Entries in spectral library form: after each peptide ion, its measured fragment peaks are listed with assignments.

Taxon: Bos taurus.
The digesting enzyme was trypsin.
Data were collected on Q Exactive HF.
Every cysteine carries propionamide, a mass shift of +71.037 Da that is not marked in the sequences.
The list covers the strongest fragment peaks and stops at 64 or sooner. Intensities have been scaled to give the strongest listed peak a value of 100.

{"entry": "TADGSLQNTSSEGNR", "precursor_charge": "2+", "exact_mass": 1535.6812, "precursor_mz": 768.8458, "ms2": {"125.665": 28.1,"173.092": [25.8, "b2+"],"212.970": 71.6,"244.167": 36.9,"288.839": 25.9,"562.262": [28.9, "y5+"],"589.911": 30.3,"649.291": [34.0, "y6+"],"704.364": 100.0,"750.337": [59.2, "y7+"],"864.377": [80.4, "y8+"],"975.425": [32.6, "b10+"],"992.439": [90.6, "y9+"],"1105.517": [40.3, "y10+"],"1364.589": [36.9, "y13+"]}}
Match probability: 0.99

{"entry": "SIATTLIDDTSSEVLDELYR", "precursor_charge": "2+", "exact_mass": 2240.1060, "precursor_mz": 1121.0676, "ms2": {"173.128": [19.6, "a2+"],"175.120": [14.3, "y1+"],"185.166": 14.8,"201.124": [35.9, "b2+"],"215.137": 18.6,"229.118": [14.5, "ID internal"],"245.078": [14.0, "DE internal"],"272.160": [15.2, "b3+"],"275.206": 17.1,"276.101": 16.4,"300.152": 12.9,"303.568": 21.3,"341.221": 16.4,"347.227": 12.2,"348.499": 14.1,"355.199": [14.1, "b4-H2O+"],"387.431": 13.2,"388.290": 20.6,"420.223": 15.4,"438.232": 33.7,"456.244": [17.0, "b5-H2O+"],"479.177": 14.6,"541.294": 27.7,"551.321": 24.6,"569.329": [16.6, "b6-H2O+"],"576.225": 16.1,"580.310": [20.8, "y4+"],"715.347": 12.8,"753.372": 18.7,"808.417": [20.1, "y6+"],"907.469": 16.8,"932.037": 17.2,"962.549": 16.8,"1036.507": 22.5,"1089.084": 27.6,"1094.593": 21.8,"1123.554": [18.2, "y9+"],"1210.604": [34.8, "y10+"],"1272.626": 16.0,"1294.712": 27.1,"1311.644": [29.2, "y11+"],"1423.761": 53.3,"1426.671": [33.3, "y12+"],"1536.817": 21.6,"1541.703": [100.0, "y13+"],"1654.780": [84.2, "y14+"],"1655.761": 48.4,"1664.953": 17.7,"1767.864": [16.6, "y15+"]}}
Match probability: 0.90

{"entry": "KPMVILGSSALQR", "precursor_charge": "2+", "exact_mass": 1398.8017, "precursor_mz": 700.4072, "ms2": {"102.055": 15.7,"110.071": 6.1,"120.081": 11.9,"129.103": 20.6,"136.075": 44.1,"141.102": 15.6,"147.113": 19.8,"161.092": 9.1,"169.097": 50.1,"175.119": [15.2, "y1+"],"189.087": 5.8,"199.181": 8.0,"201.105": 5.8,"212.959": 8.6,"212.980": 6.3,"213.088": 9.6,"215.141": 6.5,"226.155": [14.7, "b2+"],"229.100": 9.1,"233.092": 8.8,"243.134": 24.1,"250.119": 5.9,"254.150": 17.9,"260.197": 16.2,"261.088": 11.3,"278.113": 100.0,"282.144": 16.6,"282.180": 12.5,"328.169": [18.1, "PMV internal"],"339.183": [8.6, "b3-H2O+"],"346.176": 10.3,"357.185": 7.2,"391.197": 28.6,"409.174": 15.0,"411.186": 19.6,"441.252": [9.3, "PMVI internal"],"456.264": [9.9, "b4+"],"459.257": 6.6,"472.276": 13.8,"511.304": 5.8,"569.347": [10.4, "b5+"],"586.322": 7.2,"605.839": 12.2,"606.341": 13.0,"649.270": 7.5,"691.398": [22.9, "precursor-H2O++"],"715.366": 12.0,"718.384": [43.4, "y7+"],"828.452": 10.4,"831.451": 42.9,"875.358": 48.0,"877.391": 6.4,"895.417": 31.4,"929.494": 33.3,"944.538": 39.4,"1008.501": 21.6,"1042.576": 13.1,"1043.605": 24.2,"1113.618": 6.9,"1122.608": 6.5,"1174.662": [20.7, "y11+"],"1210.658": 7.1,"1271.712": [20.4, "y12+"],"1272.731": 7.3}}
Match probability: 0.99

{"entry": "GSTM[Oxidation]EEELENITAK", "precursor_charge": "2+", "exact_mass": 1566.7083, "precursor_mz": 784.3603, "ms2": {"116.829": 16.6,"129.102": [28.6, "y1-H2O+"],"136.076": 83.1,"147.112": [21.6, "y1+"],"159.091": 21.8,"201.121": [23.5, "y2-NH3+"],"218.151": [24.5, "y2+"],"228.097": [20.6, "b3-H2O+"],"258.107": 25.4,"299.138": 100.0,"303.562": 23.1,"319.200": [46.5, "y3+"],"327.136": 19.4,"357.176": [22.6, "LEN internal"],"375.132": [18.5, "b4-H2O+"],"456.143": 19.2,"546.329": [21.5, "y5+"],"576.271": 20.2,"591.996": 18.0,"675.366": [36.5, "y6+"],"681.486": 17.8,"752.349": 24.8,"757.880": 19.3,"788.445": [38.9, "y7+"],"917.488": [57.4, "y8+"],"981.459": 20.8,"1020.380": 20.3,"1046.537": [67.9, "y9+"],"1053.479": 30.7,"1081.109": 20.9,"1139.526": 26.1,"1175.577": [44.2, "y10+"],"1240.582": 30.2}}
Match probability: 0.99